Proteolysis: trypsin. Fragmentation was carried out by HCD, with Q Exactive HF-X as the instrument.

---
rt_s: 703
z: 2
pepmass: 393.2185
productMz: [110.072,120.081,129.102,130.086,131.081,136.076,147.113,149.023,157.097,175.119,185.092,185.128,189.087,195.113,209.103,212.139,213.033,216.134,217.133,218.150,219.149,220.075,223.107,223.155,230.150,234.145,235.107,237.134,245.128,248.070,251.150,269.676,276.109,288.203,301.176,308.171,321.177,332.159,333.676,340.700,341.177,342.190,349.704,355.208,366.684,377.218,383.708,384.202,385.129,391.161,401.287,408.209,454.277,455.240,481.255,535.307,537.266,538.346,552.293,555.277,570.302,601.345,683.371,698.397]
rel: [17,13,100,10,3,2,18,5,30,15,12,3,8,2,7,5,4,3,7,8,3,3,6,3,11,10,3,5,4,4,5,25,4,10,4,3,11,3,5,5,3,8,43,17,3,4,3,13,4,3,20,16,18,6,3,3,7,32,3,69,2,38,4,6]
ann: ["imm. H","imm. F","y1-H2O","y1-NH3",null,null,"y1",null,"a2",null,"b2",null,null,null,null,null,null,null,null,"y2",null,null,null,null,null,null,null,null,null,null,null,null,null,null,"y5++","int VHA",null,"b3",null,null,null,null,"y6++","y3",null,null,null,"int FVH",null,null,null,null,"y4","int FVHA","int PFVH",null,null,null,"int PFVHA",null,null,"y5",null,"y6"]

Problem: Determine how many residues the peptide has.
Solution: Number of residues: 7.

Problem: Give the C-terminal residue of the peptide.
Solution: The residue is lysine (K).

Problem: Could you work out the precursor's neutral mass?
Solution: Subtract 1.00728 from the m/z and multiply the result by 2: 784.422 Da.

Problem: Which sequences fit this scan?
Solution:
* SPFVHAK (confidence 0.99)

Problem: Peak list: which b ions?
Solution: b2 and b3.

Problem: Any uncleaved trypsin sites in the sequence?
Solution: Missed cleavages: none.

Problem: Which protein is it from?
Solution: Mitochondrial ribosomal protein S10 (A0A0F7SWZ8), residues 151 to 157.

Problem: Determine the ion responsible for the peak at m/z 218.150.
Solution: That's y2 at m/z 218.150, in other words the last 2 residues (AK), charge 1+.